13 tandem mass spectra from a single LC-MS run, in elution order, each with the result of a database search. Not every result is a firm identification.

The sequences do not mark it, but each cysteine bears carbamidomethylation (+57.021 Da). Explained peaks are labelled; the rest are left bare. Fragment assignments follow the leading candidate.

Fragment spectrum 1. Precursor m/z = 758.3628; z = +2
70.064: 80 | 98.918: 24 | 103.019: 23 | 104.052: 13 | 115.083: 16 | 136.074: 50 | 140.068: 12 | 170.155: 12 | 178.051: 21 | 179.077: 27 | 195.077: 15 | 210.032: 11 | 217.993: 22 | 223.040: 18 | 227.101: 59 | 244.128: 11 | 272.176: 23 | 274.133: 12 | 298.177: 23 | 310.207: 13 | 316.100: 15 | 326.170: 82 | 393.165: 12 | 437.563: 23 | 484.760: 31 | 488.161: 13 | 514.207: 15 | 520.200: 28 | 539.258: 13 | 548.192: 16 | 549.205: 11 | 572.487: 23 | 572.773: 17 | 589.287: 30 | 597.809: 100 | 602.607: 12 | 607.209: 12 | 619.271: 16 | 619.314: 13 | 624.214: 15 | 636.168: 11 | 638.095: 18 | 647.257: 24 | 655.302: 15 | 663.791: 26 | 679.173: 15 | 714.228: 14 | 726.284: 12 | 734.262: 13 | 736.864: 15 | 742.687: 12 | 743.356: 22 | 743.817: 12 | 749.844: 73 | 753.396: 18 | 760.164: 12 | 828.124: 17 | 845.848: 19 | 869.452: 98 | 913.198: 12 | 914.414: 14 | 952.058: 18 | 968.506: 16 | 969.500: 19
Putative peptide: none found
Observed mass: 1514.711 Da

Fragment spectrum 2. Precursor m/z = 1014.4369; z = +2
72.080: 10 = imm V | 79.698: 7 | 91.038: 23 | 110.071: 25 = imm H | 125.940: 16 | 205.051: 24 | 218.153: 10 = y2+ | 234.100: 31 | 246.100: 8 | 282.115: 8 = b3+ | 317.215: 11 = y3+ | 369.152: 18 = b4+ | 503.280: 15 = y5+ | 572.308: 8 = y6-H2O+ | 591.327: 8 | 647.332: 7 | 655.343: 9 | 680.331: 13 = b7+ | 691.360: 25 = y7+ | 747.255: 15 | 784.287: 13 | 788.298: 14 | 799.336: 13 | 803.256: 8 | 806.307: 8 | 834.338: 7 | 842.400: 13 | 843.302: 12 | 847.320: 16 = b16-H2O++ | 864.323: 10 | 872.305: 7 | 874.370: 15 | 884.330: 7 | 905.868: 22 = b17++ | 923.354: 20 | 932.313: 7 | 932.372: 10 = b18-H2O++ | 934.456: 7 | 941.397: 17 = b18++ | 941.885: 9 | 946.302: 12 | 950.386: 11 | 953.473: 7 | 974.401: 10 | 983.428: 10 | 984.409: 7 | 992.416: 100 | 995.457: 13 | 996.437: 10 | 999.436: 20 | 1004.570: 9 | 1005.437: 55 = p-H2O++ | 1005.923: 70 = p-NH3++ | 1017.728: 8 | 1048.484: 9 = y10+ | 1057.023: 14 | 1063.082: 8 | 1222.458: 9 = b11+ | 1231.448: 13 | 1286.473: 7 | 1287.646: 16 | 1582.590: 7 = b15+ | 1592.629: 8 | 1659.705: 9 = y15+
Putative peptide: GSHSPTLDFQNDTSGEVAK with a calcium ion in place of two protons (+37.947 Da); the site is not settled
Conf.: good, 90%
Other possibilities: n/a
Observed mass: 2026.859 Da

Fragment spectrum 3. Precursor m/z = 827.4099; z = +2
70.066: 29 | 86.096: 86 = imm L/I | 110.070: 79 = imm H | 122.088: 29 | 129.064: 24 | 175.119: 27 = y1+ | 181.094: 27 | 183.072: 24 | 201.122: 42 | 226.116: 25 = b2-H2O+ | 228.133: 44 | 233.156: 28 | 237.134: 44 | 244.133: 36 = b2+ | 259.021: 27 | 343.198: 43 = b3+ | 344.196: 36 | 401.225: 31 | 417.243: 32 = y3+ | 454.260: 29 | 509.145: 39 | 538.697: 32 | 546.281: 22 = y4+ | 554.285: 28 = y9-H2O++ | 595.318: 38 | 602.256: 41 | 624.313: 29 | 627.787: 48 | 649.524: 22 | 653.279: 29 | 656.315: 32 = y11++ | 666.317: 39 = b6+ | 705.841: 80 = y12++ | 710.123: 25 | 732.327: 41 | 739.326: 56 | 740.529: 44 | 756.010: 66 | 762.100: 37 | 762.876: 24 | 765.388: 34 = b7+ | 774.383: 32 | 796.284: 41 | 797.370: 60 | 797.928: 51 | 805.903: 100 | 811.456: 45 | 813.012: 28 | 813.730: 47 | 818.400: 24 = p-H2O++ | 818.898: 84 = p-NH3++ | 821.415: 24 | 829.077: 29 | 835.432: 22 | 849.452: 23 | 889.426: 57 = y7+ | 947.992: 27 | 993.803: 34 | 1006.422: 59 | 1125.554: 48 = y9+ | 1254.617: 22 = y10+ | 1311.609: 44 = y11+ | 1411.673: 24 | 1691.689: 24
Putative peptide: (carb)-SIVGEHVDVEELER
Conf.: fair, 80%
Other possibilities: anything else [speculative, 20%]
Observed mass: 1652.805 Da

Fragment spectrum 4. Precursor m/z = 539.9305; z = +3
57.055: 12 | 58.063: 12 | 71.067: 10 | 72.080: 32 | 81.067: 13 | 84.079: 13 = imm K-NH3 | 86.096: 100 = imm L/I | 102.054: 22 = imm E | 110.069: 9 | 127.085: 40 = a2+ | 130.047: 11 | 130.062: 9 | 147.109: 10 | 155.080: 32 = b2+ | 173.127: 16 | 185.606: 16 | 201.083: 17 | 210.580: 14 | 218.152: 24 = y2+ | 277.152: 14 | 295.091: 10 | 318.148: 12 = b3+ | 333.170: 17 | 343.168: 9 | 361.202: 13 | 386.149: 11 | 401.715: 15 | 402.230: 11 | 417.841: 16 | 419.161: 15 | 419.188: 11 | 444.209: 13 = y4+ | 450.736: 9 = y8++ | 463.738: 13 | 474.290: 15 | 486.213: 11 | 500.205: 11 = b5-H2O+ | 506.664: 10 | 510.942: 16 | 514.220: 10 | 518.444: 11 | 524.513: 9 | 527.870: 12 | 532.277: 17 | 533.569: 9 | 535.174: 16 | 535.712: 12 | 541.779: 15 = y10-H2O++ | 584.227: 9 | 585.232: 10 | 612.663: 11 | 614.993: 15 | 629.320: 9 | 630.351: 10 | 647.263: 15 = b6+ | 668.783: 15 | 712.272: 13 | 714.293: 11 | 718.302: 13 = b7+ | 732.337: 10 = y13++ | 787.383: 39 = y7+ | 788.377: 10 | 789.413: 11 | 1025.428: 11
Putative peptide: GPYAEEAIETLE(-h2o)DAK
Conf.: tentative, 45%
Other possibilities: GPYAEEAIET(-h2o)LEDAK [speculative, 20%]; GPYAEEAIE(-h2o)TLEDAK [speculative, 15%]; GPYAEEAIETLED(-h2o)AK [speculative, 5%]
Observed mass: 1616.770 Da

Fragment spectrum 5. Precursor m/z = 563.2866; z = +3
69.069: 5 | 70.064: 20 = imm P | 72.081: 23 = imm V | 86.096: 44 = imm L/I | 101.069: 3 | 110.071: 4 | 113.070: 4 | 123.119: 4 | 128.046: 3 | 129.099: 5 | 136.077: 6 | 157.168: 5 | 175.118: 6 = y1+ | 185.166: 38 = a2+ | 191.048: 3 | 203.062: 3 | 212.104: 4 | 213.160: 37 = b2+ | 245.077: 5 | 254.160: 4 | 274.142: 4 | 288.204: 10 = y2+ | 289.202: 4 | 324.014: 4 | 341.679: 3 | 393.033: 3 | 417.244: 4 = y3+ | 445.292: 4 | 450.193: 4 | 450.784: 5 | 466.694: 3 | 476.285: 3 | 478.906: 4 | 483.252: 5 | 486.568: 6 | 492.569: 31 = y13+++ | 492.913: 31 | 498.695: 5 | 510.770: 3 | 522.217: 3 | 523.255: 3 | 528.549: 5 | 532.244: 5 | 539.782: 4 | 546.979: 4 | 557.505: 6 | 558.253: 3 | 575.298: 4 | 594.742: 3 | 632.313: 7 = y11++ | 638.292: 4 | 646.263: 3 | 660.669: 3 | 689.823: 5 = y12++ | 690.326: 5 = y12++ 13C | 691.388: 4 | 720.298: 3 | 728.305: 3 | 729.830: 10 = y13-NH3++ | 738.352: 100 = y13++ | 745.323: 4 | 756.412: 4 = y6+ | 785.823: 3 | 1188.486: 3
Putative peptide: IVPDDALGEPLEEIR with a sodium ion in place of a proton (+21.982 Da) (unlocalised)
Conf.: good, 90%
Other possibilities: n/a
Observed mass: 1686.838 Da

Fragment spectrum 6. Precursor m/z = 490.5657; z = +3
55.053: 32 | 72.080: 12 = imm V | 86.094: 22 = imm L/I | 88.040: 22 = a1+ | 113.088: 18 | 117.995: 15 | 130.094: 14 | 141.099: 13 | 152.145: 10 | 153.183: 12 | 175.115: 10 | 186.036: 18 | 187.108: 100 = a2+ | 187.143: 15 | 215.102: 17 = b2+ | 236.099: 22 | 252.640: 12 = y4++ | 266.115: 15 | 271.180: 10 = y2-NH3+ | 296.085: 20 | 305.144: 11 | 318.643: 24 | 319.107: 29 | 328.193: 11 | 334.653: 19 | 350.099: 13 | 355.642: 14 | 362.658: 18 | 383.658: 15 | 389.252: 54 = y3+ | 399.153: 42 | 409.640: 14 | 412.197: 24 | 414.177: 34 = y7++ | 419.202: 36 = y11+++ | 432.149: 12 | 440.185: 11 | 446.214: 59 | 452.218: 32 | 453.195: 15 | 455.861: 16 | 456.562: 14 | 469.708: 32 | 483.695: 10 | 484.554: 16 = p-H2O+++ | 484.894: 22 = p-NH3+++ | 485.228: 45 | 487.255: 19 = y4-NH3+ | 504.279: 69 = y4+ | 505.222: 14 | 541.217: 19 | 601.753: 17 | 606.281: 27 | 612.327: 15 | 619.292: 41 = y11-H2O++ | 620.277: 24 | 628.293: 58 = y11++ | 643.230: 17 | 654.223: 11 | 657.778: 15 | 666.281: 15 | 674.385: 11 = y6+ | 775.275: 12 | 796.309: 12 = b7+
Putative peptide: DVSELVDGIDTLR, carrying a calcium ion in place of two protons (+37.947 Da) at an undetermined site
Conf.: speculative, 35%
Other possibilities: anything else [fair, 65%]
Observed mass: 1468.675 Da

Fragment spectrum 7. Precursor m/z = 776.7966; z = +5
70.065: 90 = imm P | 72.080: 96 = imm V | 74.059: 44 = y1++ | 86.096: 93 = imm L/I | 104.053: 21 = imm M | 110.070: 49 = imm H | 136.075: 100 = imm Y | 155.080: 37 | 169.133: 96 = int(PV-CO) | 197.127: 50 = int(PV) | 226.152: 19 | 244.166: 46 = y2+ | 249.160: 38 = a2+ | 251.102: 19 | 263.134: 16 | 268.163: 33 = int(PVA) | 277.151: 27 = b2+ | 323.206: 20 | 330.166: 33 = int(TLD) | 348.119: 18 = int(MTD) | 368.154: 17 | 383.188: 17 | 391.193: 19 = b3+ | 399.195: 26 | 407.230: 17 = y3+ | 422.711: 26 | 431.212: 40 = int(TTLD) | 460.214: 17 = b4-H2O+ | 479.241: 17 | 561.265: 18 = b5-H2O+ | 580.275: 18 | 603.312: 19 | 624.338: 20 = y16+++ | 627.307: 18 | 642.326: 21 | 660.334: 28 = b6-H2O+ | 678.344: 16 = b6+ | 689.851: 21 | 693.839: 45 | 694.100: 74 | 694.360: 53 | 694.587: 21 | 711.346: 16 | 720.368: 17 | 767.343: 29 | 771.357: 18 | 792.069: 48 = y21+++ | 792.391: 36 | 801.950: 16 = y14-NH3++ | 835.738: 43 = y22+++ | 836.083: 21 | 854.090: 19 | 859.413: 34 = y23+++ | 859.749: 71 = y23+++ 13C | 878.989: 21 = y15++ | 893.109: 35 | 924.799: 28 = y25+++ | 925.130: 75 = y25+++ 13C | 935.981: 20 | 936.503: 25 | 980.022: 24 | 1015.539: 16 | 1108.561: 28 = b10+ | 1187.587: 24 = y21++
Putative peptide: YINSTVTTLDPVAMTDEASNHVVTN(deam)IHQALVHYPK
Conf.: speculative, 30%
Other possibilities: YINSTVTTLDPVAMTDEASNHVVTNIHQALVHYPK isolated at M+1 [speculative, 25%]; YINSTVTTLDPVAMTDEASNHVVTNIHQ(deam)ALVHYPK [speculative, 15%]; YINSTVTTLDPVAMTDEASN(deam)HVVTNIHQALVHYPK [speculative, 10%]; anything else [speculative, 20%]
Observed mass: 3878.947 Da

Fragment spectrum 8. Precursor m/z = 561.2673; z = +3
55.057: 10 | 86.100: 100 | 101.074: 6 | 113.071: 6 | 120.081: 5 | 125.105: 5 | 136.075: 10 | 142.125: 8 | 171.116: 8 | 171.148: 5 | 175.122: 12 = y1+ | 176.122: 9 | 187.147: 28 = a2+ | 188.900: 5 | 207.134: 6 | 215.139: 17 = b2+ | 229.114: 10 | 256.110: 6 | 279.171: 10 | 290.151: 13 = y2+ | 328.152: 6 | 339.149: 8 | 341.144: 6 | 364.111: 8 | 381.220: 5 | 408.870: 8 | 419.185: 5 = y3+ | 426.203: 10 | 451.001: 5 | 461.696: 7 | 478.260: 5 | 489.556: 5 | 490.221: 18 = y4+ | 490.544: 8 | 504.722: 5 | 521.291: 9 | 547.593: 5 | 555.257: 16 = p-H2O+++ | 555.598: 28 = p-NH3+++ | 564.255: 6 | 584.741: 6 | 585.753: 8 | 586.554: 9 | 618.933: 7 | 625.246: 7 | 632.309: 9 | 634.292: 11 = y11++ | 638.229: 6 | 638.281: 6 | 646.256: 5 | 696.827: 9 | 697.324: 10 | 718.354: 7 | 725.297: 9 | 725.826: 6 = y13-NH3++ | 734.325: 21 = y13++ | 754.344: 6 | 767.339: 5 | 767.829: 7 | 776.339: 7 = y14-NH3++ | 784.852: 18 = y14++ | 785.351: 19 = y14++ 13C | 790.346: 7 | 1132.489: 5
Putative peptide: LTAEVEVVEALAEDR with a calcium ion in place of two protons (+37.947 Da) (unlocalised)
Conf.: good, 90%
Other possibilities: n/a
Observed mass: 1680.780 Da

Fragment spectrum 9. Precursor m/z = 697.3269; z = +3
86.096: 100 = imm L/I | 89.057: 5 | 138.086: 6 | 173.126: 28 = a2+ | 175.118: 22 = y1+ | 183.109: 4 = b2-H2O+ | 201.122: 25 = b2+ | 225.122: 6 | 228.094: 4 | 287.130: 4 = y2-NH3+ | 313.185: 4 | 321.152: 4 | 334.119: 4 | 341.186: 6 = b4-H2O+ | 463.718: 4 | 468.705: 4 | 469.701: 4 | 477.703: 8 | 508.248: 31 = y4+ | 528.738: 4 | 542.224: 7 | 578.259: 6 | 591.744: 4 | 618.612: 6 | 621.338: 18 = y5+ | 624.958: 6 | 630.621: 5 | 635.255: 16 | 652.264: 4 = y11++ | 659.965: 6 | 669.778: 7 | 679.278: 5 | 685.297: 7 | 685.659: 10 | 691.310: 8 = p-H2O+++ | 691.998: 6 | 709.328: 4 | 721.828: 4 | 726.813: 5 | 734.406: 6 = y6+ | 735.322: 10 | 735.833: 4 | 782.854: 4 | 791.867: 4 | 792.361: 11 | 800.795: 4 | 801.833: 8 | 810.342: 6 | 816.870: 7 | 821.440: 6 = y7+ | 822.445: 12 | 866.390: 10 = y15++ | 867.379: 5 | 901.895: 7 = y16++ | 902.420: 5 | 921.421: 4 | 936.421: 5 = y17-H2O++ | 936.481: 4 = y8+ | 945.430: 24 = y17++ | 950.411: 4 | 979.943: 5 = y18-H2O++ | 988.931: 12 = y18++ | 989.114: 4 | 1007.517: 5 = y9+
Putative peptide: LSSALSDLEEADSLIGFER + a calcium ion in place of two protons (+37.947 Da) (site open)
Conf.: good, 90%
Other possibilities: n/a
Observed mass: 2088.959 Da

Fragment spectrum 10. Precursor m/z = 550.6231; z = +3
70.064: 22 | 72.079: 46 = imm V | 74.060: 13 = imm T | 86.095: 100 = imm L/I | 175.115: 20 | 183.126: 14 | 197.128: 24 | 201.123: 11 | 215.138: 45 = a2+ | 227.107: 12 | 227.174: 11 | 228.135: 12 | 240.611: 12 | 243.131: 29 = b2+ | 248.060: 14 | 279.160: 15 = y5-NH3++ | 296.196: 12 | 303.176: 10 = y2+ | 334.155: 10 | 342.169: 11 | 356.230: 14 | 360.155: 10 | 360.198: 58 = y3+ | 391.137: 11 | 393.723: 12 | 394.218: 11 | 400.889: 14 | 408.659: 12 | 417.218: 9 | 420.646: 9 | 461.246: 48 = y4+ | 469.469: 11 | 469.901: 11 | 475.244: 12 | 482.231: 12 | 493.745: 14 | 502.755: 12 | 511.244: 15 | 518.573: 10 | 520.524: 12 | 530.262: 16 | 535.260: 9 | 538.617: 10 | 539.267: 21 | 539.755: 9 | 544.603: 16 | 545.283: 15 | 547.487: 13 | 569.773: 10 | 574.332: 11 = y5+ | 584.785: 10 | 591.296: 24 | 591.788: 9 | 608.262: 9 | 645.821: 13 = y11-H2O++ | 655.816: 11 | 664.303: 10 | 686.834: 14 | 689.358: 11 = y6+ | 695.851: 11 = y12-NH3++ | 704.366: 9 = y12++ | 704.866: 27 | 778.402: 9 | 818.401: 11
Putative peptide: EIVQNILEDLTGQR and a sodium ion in place of a proton (+21.982 Da), position not fixed by the fragments
Conf.: speculative, 20%
Other possibilities: ELVQNILEDLTGQR and a sodium ion in place of a proton (+21.982 Da), position not fixed by the fragments [speculative, 20%]; anything else [tentative, 60%]
Observed mass: 1648.847 Da

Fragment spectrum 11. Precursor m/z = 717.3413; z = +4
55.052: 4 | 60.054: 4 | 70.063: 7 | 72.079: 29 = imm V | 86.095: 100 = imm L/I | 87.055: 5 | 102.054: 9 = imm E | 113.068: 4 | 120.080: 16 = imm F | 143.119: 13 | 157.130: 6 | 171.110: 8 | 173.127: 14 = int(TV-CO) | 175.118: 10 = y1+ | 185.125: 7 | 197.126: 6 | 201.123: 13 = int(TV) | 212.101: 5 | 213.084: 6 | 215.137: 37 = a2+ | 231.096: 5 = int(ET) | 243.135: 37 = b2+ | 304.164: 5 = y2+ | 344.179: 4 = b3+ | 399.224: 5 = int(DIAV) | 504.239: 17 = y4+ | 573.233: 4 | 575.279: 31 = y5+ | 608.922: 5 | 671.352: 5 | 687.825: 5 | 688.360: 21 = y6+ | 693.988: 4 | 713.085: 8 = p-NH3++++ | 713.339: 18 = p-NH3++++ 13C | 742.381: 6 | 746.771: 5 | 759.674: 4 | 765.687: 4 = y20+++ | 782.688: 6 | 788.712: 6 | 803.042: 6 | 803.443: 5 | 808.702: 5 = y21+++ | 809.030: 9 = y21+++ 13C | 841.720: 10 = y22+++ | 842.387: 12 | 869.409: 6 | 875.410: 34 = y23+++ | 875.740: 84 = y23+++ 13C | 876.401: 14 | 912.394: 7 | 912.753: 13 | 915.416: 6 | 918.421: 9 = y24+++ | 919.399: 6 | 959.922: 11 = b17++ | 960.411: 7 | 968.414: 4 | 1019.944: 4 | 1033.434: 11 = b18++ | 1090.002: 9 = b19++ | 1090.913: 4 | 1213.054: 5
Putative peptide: LETVESELHDIAVEEGEFLLAAEER + a calcium ion in place of two protons (+37.947 Da) (site open)
Conf.: good, 90%
Other possibilities: n/a
Observed mass: 2865.336 Da

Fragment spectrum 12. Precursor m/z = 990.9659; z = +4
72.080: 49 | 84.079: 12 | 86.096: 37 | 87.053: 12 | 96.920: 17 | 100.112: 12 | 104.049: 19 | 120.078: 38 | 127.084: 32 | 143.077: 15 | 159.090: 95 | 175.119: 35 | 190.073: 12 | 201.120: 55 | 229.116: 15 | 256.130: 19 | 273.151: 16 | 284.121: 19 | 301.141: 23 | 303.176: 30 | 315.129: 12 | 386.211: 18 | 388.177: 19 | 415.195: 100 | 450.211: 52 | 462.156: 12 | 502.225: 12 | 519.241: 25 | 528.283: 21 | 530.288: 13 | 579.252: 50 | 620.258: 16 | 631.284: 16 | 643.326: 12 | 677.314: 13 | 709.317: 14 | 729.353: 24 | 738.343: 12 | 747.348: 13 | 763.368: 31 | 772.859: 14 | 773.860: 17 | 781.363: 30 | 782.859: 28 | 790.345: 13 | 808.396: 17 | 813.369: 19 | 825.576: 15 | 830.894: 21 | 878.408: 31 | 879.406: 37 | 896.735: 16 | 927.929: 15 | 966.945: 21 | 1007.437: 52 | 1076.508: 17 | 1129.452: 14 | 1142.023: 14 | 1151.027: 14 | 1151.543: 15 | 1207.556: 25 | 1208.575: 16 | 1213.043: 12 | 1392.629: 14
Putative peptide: unknown
Observed mass: 3959.834 Da

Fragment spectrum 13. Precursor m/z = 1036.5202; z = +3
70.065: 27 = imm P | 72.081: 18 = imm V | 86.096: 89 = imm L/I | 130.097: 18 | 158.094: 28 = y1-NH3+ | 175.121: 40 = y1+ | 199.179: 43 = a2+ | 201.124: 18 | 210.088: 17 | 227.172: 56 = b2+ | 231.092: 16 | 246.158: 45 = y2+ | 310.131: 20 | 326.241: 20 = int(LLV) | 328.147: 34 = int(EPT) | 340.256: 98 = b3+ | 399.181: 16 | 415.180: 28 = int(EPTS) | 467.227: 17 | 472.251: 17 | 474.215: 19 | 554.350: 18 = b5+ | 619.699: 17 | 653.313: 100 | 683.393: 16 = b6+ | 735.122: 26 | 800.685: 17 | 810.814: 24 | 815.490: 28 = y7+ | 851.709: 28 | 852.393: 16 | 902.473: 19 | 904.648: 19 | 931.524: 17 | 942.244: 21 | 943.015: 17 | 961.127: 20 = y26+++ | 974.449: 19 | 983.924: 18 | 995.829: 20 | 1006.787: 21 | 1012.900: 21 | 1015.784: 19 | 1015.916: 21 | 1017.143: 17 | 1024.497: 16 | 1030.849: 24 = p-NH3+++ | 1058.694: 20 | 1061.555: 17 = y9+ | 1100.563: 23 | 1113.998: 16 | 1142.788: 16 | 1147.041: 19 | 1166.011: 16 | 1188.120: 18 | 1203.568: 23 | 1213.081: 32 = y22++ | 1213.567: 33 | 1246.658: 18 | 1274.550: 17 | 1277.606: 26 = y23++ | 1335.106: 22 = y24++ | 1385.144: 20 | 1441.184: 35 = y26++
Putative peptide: ILLVDEPTSALDPETSVEVMDLLTEIAR with a calcium ion in place of two protons (+37.947 Da) (unlocalised)
Conf.: tentative, 40%
Other possibilities: anything else [tentative, 60%]
Observed mass: 3106.539 Da

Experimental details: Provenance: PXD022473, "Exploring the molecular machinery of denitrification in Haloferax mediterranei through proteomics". Biological source: Haloferax mediterranei ATCC 33500. Membrane pellet solubilised with Triton X-100, enriched by DEAE-Sepharose then Q-Sepharose; TCA precipitation, reduction, alkylation, trypsin in-solution digestion, C18 desalting; Agilent 1290 LC with AdvanceBio peptide mapping column, 6550 QTOF, positive ESI, Auto MS/MS top 20. Conditions of this sample: strain: R-4 (ATCC 33500); material: membrane fraction (detergent micelles); genotype: wild type; treatment: anaerobic with 50 mM nitrate (denitrifying); time: 6 days anaerobic incubation; medium: 20% salt water with 0.5% yeast extract; extract: Triton X-100 solubilised membrane proteins; method: reversed-phase peptide LC, positive ESI QTOF, Auto MS/MS. The digestion used trypsin. Peptides were fragmented with CID.